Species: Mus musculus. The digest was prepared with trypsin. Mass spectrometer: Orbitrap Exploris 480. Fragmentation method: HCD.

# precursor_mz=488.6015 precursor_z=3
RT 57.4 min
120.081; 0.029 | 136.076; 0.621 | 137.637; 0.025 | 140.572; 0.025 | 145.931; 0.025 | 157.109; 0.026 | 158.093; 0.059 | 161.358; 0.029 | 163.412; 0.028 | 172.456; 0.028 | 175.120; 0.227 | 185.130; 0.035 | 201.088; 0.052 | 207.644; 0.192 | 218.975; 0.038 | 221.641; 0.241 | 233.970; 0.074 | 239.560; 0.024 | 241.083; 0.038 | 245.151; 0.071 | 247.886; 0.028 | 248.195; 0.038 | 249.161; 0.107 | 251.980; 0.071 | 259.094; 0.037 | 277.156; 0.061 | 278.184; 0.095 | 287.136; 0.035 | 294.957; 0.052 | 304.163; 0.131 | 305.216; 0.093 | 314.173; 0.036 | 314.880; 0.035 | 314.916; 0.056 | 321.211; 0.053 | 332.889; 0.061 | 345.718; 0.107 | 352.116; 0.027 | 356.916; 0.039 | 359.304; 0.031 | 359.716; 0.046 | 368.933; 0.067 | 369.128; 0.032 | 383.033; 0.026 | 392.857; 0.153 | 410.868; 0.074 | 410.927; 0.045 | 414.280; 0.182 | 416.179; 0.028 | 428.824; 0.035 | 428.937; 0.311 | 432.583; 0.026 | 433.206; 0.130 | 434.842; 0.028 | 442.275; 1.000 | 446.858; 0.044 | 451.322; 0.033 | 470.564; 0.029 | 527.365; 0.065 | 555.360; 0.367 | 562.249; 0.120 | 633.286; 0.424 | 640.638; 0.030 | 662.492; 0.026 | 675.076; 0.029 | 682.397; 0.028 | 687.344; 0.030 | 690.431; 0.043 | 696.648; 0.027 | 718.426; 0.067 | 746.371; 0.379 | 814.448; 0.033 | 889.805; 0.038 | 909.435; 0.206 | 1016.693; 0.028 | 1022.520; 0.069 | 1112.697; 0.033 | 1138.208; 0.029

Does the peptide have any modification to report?
Yes. The peptide carries the following: a TMTpro tag on the N-terminus.

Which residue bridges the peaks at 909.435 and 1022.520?
Gap: 113.085 | Match: leucine or isoleucine (L/I) | Residue mass: 113.084

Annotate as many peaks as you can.
175.120 -> y1 +R | 304.163 -> y2 +E | 433.206 -> y3 +E | 562.249 -> y4 +E | 633.286 -> y5 +A | 746.371 -> y6 +L | 909.435 -> y7 +Y | 1022.520 -> y8 +L | 442.275 -> b1 +(+304.21)-H | 221.641 -> b1^2 | 555.360 -> b2 +L | 278.184 -> b2^2 | 718.426 -> b3 +Y | 359.716 -> b3^2 | 157.109 -> y1-H2O | 158.093 -> y1-NH3 | 287.136 -> y2-NH3 | 416.179 -> y3-NH3 | 414.280 -> a1 | 527.365 -> a2 | 690.431 -> a3 | 185.130 -> internal LA | 201.088 -> internal AE | 241.083 -> internal EE-H2O | 249.161 -> internal LY-CO | 259.094 -> internal EE | 277.156 -> internal LY | 314.173 -> internal LAE | 136.076 -> Imm-Y | 305.216 -> whole tag

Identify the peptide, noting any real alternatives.
(+304.21)-HLYLAEEER [near certain]